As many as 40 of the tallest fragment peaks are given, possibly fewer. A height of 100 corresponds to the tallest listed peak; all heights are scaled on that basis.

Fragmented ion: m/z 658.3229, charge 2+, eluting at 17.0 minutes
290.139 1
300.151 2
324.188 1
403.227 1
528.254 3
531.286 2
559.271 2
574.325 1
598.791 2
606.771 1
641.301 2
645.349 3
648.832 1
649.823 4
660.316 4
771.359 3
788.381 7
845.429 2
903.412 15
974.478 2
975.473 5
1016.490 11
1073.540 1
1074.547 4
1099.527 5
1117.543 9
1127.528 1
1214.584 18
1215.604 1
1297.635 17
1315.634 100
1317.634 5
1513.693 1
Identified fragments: y2 (290.14), b3 (300.15), y3 (403.23), b5 (528.25), y4 (531.29), y9^2+ (559.27), y10-18^2+ (598.79), precursor-17^2+ (649.82), y5 (660.32), y6-17 (771.36), y6 (788.38), y7 (903.41), y8 (1016.49), y9-18 (1099.53), y9 (1117.54), y10 (1214.58), precursor (1315.63)
Matches:
1. TPTLDQEQIDR, 99%
Mods: none
Formula: C54H90N16O22
Monoisotopic mass: 1314.6416 Da
Mass error: -7.8 ppm
Matched intensity: 79%
Bond coverage: 9 of 10
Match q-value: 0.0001
From protein: Probable lysosomal cobalamin transporter (PDIGIT_LOCUS2141, A0A9W4U677)
Location: 536-546
Precursor neutral mass: 1314.631 Da

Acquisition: Organism(s): Periconia digitata. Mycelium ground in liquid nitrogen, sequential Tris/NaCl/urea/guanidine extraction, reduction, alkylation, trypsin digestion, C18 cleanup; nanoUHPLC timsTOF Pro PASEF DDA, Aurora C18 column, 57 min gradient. Conditions of this sample: strain: Y3 (CNCM I-4278); material: mycelium. The protease used was trypsin. Instrument of acquisition: timsTOF Pro.